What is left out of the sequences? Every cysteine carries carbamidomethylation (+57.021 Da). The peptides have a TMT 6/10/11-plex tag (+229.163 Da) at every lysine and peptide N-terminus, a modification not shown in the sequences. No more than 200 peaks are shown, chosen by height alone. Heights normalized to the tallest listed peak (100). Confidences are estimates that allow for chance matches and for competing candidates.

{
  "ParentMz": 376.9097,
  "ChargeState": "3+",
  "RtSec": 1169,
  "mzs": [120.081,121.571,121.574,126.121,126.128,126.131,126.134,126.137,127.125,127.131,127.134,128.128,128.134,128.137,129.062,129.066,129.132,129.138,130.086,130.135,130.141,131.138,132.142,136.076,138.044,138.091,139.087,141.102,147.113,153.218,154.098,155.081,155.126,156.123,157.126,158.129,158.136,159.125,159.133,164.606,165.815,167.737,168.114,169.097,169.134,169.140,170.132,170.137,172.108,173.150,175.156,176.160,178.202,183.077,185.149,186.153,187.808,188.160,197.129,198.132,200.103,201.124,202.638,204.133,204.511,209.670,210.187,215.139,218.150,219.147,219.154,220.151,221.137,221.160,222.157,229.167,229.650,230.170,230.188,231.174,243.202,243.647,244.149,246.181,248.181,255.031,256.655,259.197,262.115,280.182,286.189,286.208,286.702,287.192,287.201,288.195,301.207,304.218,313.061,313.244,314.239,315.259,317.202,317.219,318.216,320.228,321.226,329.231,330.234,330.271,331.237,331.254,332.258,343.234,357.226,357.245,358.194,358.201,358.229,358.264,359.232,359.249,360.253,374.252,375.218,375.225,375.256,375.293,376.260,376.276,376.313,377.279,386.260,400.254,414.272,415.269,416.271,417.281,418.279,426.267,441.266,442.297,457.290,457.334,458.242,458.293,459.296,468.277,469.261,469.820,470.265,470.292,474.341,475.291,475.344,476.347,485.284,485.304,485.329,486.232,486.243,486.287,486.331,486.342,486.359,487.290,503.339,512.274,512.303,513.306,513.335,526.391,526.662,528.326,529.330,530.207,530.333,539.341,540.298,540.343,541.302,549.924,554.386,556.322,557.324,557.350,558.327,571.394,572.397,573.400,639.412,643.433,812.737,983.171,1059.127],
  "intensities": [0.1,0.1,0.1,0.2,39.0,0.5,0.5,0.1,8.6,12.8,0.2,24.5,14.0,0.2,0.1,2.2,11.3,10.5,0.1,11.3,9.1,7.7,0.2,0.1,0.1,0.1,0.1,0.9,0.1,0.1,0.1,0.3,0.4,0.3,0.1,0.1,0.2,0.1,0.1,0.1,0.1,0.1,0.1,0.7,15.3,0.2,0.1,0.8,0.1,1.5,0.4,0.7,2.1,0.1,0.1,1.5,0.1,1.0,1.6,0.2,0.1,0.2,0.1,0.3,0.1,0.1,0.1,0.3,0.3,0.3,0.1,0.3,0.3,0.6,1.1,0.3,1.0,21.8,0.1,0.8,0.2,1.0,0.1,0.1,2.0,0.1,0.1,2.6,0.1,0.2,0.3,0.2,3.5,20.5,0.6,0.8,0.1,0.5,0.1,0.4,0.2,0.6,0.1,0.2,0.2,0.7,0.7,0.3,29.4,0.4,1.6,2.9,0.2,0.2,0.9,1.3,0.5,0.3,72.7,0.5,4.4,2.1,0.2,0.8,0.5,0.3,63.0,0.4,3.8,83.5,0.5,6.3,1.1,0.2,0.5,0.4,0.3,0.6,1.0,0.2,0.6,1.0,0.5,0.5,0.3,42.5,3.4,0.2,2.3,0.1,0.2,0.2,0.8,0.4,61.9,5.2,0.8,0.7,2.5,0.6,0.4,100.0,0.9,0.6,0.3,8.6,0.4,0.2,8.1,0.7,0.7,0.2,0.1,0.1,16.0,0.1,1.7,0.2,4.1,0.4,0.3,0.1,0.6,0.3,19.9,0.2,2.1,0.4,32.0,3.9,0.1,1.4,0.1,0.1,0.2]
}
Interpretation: GAQAPVK
Assignment confidence: very high
Mods: only the fixed ones
Chemical formula: C45[13C]8H91N11[15N]2O13
Calculated mass: 1127.7068 Da
Intensity explained: 73%
Backbone bonds with an ion: 5 of 6
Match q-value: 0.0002
Neutral mass: 1127.707 Da
Labelled peaks: {"126.121": "reporter", "126.128": "reporter", "126.131": "reporter", "126.134": "reporter", "127.125": "reporter", "127.131": "reporter", "127.134": "reporter", "128.128": "reporter", "128.134": "reporter", "128.137": "reporter", "129.132": "reporter", "129.138": "reporter", "130.135": "reporter", "130.141": "reporter", "131.138": "reporter", "132.142": "reporter 13C", "141.102": "AP-28 internal", "169.097": "AP internal", "169.134": "PV-28 internal", "170.137": "PV-28 internal 13C", "172.108": "AQ-28 internal", "197.129": "PV internal", "198.132": "PV internal 13C", "200.103": "AQ internal", "230.170": "intact tag", "231.174": "intact tag 13C", "259.197": "a1", "286.702": "y3^2", "287.192": "b1", "287.201": "y3^2 13C", "288.195": "b1 13C", "330.234": "a2", "331.237": "a2 13C", "358.229": "b2", "358.264": "y1-18", "359.232": "b2 13C", "359.249": "y1-17", "360.253": "y1-17 13C", "457.334": "y2-18", "458.293": "a3", "459.296": "a3 13C", "468.277": "b3-18", "469.261": "b3-17", "470.265": "b3-17 13C", "475.344": "y2", "476.347": "y2 13C", "486.287": "b3", "529.330": "a4", "530.333": "a4 13C", "540.298": "b4-17", "541.302": "b4-17 13C", "554.386": "y3-18", "557.324": "b4", "558.327": "b4 13C", "572.397": "y3", "573.400": "y3 13C", "643.433": "y4"}

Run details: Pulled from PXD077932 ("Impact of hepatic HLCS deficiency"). Taxon: Mus musculus. Sample details: run type: fraction series; material: liver; genotype: Hlcs floxed; time: 24 h fasted; tmt mix: eGFP-injected control and iCre-injected Hlcs liver knockout; fraction: 2. Peptides were generated by digestion with trypsin. Spectra were acquired by HCD fragmentation; the instrument was Orbitrap Fusion Lumos.